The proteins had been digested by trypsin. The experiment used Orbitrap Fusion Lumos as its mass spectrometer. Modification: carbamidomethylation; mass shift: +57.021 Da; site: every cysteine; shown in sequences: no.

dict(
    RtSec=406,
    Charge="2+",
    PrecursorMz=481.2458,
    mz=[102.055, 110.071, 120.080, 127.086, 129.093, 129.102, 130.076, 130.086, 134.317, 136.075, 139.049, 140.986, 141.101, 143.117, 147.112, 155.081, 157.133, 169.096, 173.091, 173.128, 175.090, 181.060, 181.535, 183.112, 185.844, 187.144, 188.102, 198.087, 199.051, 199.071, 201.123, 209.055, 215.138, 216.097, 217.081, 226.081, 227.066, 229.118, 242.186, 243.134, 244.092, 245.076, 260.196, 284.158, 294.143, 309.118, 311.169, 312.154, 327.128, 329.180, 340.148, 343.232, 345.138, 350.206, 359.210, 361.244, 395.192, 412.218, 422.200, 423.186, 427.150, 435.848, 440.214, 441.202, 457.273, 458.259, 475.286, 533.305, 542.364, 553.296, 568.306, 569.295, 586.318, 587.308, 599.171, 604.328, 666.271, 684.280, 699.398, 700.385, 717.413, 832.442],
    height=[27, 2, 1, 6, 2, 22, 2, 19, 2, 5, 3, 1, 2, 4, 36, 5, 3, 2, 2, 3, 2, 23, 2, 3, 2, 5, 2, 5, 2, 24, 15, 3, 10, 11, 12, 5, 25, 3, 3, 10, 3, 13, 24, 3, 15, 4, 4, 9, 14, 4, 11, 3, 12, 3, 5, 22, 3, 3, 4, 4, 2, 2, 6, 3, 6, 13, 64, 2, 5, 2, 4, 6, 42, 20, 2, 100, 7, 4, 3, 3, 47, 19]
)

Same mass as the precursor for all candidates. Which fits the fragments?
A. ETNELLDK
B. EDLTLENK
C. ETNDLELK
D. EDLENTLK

D - EDLENTLK. Match counts for b and y ions: 3 for A, 6 for B, 4 for C and 9 for D.

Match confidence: 0.99
Peak labels: a1 (102.055); y1-H2O (129.102); y1-NH3 (130.086); y1 (147.112); int(TL-CO) (187.144); int(NT-CO) (188.102); int(NT-H2O) (198.087); int(DL-CO) (201.123); int(TL) (215.138); int(NT) (216.097); a2 (217.081); int(EN-H2O) (226.081); b2-H2O (227.066); int(DL) (229.118); y2-H2O (242.186); int(LE) (243.134); int(EN) (244.092); b2 (245.076); y2 (260.196); int(NTL-H2O) (311.169); int(ENT-H2O) (327.128); int(NTL) (329.180); b3-H2O (340.148); y3-H2O (343.232); int(ENT) (345.138); y6-H2O^2 (350.206); y6^2 (359.210); y3 (361.244); y4-H2O (457.273); y4-NH3 (458.259); y4 (475.286); y5-H2O (586.318); y5-NH3 (587.308); y5 (604.328); b6-H2O (684.280); y6-H2O (699.398); y6-NH3 (700.385); y6 (717.413); y7 (832.442)